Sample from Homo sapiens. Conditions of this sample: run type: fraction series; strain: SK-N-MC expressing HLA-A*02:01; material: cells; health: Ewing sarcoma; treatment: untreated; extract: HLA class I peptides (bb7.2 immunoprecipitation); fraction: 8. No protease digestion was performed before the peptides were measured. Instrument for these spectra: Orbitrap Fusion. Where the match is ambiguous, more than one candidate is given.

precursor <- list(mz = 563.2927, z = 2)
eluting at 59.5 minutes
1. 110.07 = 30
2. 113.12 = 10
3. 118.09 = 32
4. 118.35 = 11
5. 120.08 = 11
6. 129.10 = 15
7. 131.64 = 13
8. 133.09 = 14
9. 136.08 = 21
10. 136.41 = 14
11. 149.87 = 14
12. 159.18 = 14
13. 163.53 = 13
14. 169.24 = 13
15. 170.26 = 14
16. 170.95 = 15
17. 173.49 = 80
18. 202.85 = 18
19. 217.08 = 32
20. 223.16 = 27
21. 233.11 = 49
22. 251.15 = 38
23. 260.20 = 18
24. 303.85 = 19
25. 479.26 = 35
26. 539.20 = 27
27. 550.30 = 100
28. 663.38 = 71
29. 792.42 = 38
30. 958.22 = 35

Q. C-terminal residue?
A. Valine, written V.

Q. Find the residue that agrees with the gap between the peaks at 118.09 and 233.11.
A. The gap comes to 115.02. The residue that fits is aspartate (D), residue mass 115.03.

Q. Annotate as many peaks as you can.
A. y1 (118.09); y2 (233.11); b2 (251.15); b4 (479.26); b5 (550.30); b6 (663.38); b7 (792.42); a2 (223.16); int(TD) (217.08); imm. H (110.07)

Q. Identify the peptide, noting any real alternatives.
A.
#1 HIVEALETDV (prob. 0.99)

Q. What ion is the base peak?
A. m/z 550.30 represents b5, namely the first 5 residues (HIVEA), charge 1+.

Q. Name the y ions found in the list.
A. y1 and y2.

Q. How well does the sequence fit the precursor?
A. m/z (calc) = 563.2930; error = -0.4 ppm.

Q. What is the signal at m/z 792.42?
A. It is b7 at m/z 792.42: the first 7 residues (HIVEALE), charge 1+.